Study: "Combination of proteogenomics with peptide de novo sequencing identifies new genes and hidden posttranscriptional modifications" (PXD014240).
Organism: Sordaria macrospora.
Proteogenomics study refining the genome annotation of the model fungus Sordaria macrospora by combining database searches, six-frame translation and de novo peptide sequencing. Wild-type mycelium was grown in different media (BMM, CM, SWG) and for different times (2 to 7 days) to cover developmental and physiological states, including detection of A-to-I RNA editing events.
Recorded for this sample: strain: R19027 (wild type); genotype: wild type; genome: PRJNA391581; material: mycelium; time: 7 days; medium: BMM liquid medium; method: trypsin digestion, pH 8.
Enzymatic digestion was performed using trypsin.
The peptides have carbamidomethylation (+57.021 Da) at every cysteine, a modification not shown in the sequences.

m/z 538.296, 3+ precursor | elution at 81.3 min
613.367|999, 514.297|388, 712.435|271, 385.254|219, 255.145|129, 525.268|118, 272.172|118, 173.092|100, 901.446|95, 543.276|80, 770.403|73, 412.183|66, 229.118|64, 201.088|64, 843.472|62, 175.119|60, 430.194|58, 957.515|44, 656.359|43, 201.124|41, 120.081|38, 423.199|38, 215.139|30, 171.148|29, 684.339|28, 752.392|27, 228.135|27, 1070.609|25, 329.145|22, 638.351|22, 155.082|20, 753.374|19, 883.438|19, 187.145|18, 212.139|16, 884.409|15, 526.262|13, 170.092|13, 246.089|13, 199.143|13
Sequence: AEQTILNMVVEIPR (confident, 99%)
PTMs: none | Chemical formula: C70H121N19O22S | Bonds covered: 12 of 13 | Protein: Inorganic pyrophosphatase (SMACR_00229, A0A8S9A903) | Taxon: Sordaria macrospora
Peak assignments: internal VV-CO at 171.148; a2 at 173.092; y1 at 175.119; internal TI-CO at 187.145; internal VV at 199.143; b2 at 201.088; internal VE-CO at 201.124; internal TI at 215.139; internal LN at 228.135; internal VE at 229.118; internal NM at 246.089; y2-NH3 at 255.145; y2 at 272.172; b3 at 329.145; y3 at 385.254; b4-H2O at 412.183; b4 at 430.194; y4 at 514.297; b5-H2O at 525.268; b5 at 543.276; y5 at 613.367; b6-H2O at 638.351; b6 at 656.359; y6 at 712.435; b7-H2O at 752.392; b7-NH3 at 753.374; b7 at 770.403; y7 at 843.472; b8-H2O at 883.438; b8-NH3 at 884.409; b8 at 901.446; y8 at 957.515; y9 at 1070.609